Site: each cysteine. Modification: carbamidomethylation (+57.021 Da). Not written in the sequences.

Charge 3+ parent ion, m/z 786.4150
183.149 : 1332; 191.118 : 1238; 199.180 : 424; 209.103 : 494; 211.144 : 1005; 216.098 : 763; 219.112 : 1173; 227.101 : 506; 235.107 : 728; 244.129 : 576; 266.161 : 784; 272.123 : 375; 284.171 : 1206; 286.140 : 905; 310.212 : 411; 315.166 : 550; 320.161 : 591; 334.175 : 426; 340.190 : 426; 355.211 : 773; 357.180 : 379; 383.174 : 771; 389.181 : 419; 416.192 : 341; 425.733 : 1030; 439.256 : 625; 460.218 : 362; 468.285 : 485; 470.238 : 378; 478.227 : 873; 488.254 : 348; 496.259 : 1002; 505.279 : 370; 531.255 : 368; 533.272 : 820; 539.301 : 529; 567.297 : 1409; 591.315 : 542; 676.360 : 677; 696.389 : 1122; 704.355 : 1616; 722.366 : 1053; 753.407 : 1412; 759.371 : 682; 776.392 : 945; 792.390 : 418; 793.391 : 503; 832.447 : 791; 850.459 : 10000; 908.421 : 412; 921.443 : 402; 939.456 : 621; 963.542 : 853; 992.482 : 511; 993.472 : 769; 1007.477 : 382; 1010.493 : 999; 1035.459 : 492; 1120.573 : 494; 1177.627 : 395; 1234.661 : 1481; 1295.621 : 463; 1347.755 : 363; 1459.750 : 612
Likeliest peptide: FATNVSGVYAIGDVIPGPMLAHK (99%)
Modifications: none; Calculated monoisotopic mass: 2356.2249 Da; Mass error: -0.7 ppm; Cleavages seen: 14 of 22; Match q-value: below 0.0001; Precursor neutral mass: 2356.223 Da
Identified fragments:
183.149 : 1332 "internal-IP-CO"; 191.118 : 1238 "a2"; 199.180 : 424 "unknown"; 209.103 : 494 "internal-AH"; 211.144 : 1005 "internal-IP"; 216.098 : 763 "internal-TN"; 219.112 : 1173 "b2"; 227.101 : 506 "unknown"; 235.107 : 728 "internal-YA"; 244.129 : 576 "internal-VSG"; 266.161 : 784 "y2-H2O"; 272.123 : 375 "internal-GDV"; 284.171 : 1206 "y2"; 286.140 : 905 "internal-IGD"; 310.212 : 411 "internal-VIP"; 315.166 : 550 "internal-TNV"; 320.161 : 591 "b3"; 334.175 : 426 "internal-VYA"; 340.190 : 426 "unknown"; 355.211 : 773 "y3"; 357.180 : 379 "unknown"; 383.174 : 771 "internal-PGPM"; 389.181 : 419 "unknown"; 416.192 : 341 "b4-H2O"; 425.733 : 1030 "y8^2+"; 439.256 : 625 "unknown"; 460.218 : 362 "unknown"; 468.285 : 485 "unknown"; 470.238 : 378 "unknown"; 478.227 : 873 "unknown"; 488.254 : 348 "unknown"; 496.259 : 1002 "internal-PGPML"; 505.279 : 370 "a5"; 531.255 : 368 "unknown"; 533.272 : 820 "b5"; 539.301 : 529 "unknown"; 567.297 : 1409 "internal-PGPMLA"; 591.315 : 542 "unknown"; 676.360 : 677 "unknown"; 696.389 : 1122 "y6"; 704.355 : 1616 "unknown"; 722.366 : 1053 "unknown"; 753.407 : 1412 "y7"; 759.371 : 682 "b8-NH3"; 776.392 : 945 "b8"; 792.390 : 418 "unknown"; 793.391 : 503 "unknown"; 832.447 : 791 "y16-NH3^2+"; 850.459 : 10000 "y8"; 908.421 : 412 "unknown"; 921.443 : 402 "b9-H2O"; 939.456 : 621 "b9"; 963.542 : 853 "y9"; 992.482 : 511 "b10-H2O"; 993.472 : 769 "b10-NH3"; 1007.477 : 382 "unknown"; 1010.493 : 999 "b10"; 1035.459 : 492 "unknown"; 1120.573 : 494 "unknown"; 1177.627 : 395 "unknown"; 1234.661 : 1481 "y12"; 1295.621 : 463 "b13"; 1347.755 : 363 "y13"; 1459.750 : 612 "unknown"

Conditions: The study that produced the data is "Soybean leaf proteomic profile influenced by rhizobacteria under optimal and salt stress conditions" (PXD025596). The sample is from Glycine max. The sample: material: leaf; setting: growth chamber, vermiculite; time: 28 days after planting. The proteins were cleaved with trypsin. Spectrometer: Q Exactive HF.